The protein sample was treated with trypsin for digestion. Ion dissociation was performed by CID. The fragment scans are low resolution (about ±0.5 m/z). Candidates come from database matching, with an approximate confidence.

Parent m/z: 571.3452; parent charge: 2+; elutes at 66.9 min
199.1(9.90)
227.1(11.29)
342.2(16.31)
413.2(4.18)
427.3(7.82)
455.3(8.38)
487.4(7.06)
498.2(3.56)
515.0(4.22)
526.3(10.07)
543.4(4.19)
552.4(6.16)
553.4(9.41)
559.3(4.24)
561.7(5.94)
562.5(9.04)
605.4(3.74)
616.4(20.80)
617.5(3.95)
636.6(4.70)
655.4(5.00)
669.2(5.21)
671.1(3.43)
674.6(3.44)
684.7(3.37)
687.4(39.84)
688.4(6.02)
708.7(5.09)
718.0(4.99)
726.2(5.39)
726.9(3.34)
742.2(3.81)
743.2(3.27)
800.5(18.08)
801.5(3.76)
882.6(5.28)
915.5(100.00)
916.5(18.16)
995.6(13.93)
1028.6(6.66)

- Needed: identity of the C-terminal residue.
  Lysine (K).

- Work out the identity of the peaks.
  [(199.1, "a2"), (227.1, "b2"), (342.2, "b3"), (427.3, "a4"), (455.3, "b4"), (487.4, "y4"), (515.0, "y9^2"), (526.3, "b5"), (562.5, "p-H2O^2"), (616.4, "y5"), (617.5, "y5 13C"), (655.4, "b6"), (687.4, "y6"), (688.4, "y6 13C"), (800.5, "y7"), (801.5, "y7 13C"), (882.6, "b8"), (915.5, "y8"), (916.5, "y8 13C"), (995.6, "b9"), (1028.6, "y9")]

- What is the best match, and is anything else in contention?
  ILDLAENLIK - 99%

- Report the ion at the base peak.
  The signal at m/z 915.5 corresponds to y8, namely the last 8 residues (DLAENLIK), charge 1+.

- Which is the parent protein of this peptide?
  NDP-sugar epimerase, includes UDP-GlcNAc-inverting 4,6-dehydratase FlaA1 and capsular polysaccharide biosynthesis protein EpsC (SAMN02745229_01352, A0A1M5XVI3, Butyrivibrio fibrisolvens), residues 527 to 536.

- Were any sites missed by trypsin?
  No site was missed.